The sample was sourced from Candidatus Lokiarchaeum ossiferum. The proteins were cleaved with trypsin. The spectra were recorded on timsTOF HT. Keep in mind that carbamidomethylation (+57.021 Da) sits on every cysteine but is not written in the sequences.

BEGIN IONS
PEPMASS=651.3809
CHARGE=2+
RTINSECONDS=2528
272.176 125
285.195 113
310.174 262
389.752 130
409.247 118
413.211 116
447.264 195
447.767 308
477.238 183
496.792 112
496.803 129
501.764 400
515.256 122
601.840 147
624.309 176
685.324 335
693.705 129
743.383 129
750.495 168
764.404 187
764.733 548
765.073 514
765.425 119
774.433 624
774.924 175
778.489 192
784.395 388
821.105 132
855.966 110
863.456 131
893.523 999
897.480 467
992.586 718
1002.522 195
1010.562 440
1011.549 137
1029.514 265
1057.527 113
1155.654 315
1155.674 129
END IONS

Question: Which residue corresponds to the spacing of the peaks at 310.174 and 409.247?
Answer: Peak-to-peak difference 99.073; matches valine (V), residue mass 99.068.

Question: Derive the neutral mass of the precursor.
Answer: From (m/z − 1.00728) × 2 we get 1300.747 Da.

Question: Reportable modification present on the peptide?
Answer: No modifications to list.

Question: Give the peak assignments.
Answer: 310.174 y2 | 389.752 b7^2 | 409.247 y3 | 447.264 b8^2 | 496.803 b9^2 | 750.495 a7 | 765.425 y6 | 778.489 b7 | 893.523 b8 | 992.586 b9 | 1155.654 b10

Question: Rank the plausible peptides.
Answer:
- GLRIPIQDVYK (confidence 0.99)

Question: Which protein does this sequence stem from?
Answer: Elongation factor 1-alpha (tuf, A0ABY6HQ50), residues 234 to 244.

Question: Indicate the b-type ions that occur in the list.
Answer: b7, b8, b9 and b10.

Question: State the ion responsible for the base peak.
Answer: m/z 893.523 is labelled b8, which refers to the first 8 residues (GLRIPIQD), charge 1+.